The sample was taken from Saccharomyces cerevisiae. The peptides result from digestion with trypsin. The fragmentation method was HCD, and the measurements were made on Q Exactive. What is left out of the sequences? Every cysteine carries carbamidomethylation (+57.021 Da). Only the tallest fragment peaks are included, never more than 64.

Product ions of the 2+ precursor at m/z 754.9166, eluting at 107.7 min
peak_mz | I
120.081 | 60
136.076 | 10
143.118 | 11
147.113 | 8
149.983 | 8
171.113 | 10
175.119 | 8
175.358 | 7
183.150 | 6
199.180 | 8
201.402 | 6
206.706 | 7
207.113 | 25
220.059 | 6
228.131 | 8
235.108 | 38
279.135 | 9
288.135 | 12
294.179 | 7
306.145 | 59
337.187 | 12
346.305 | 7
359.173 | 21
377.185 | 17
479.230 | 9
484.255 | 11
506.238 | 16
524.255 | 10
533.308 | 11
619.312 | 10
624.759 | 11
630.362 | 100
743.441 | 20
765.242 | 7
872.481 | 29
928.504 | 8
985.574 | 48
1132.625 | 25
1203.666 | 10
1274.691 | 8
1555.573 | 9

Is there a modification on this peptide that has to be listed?
No, none.

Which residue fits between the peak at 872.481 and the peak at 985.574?
Gap of 113.093 observed, consistent with residue mass 113.084 for leucine or isoleucine (L/I).

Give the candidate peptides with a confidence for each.
1. SFAAFLELPPAAFK, probability 90%

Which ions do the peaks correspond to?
[(120.08, "imm F"), (147.11, "y1"), (207.11, "a2"), (235.11, "b2"), (288.14, "b3-H2O"), (294.18, "y2"), (306.15, "b3"), (337.19, "internal PPAA"), (359.17, "b4-H2O"), (377.19, "b4"), (484.26, "internal PPAAF"), (506.24, "b5-H2O"), (524.26, "b5"), (533.31, "y5"), (619.31, "b6-H2O"), (630.36, "y6"), (743.44, "y7"), (872.48, "y8"), (985.57, "y9"), (1132.63, "y10"), (1203.67, "y11"), (1274.69, "y12")]